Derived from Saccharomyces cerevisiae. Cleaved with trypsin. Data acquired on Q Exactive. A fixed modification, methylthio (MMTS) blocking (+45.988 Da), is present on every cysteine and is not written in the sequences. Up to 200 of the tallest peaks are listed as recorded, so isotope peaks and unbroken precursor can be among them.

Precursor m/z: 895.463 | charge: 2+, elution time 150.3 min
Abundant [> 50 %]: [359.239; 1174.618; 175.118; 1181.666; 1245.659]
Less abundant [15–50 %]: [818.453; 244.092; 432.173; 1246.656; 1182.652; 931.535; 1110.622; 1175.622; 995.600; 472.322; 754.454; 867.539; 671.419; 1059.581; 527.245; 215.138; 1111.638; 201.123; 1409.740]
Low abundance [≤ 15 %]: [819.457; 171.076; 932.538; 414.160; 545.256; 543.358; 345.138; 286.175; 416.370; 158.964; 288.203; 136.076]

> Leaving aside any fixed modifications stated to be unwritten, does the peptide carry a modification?
Yes, the peptide is modified: oxidation on M10.

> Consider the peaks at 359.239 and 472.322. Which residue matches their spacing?
The residue matching the gap of 113.083 is leucine or isoleucine (L/I), residue mass 113.084.

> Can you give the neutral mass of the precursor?
A neutral mass of 1788.911 Da follows from (m/z − 1.00728) × 2.

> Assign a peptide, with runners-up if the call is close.
STQDLADQLM(ox)QAIAIR
Posterior probability: 99%

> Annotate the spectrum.
359.239 y3; 1174.618 y10; 175.118 y1; 1181.666 y11-CH4SO; 1245.659 y11; 818.453 y7; 244.092 int QD; 432.173 b4; 1246.656 y11+i; 931.535 y8; 1110.622 y10-CH4SO; 1175.622 y10+i; 995.600 y9-CH4SO; 472.322 y4; 754.454 y7-CH4SO; 867.539 y8-CH4SO; 671.419 y6; 527.245 b5-H2O; 819.457 y7+i; 171.076 b2-H2O; 932.538 y8+i; 414.160 b4-H2O; 545.256 b5; 543.358 y5; 345.138 int TQD; 288.203 y2

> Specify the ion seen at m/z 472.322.
The peak at m/z 472.322 belongs to y4, i.e. the last 4 residues (IAIR), charge 1+.

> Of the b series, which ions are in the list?
b4 and b5.

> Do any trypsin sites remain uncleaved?
Count: 0.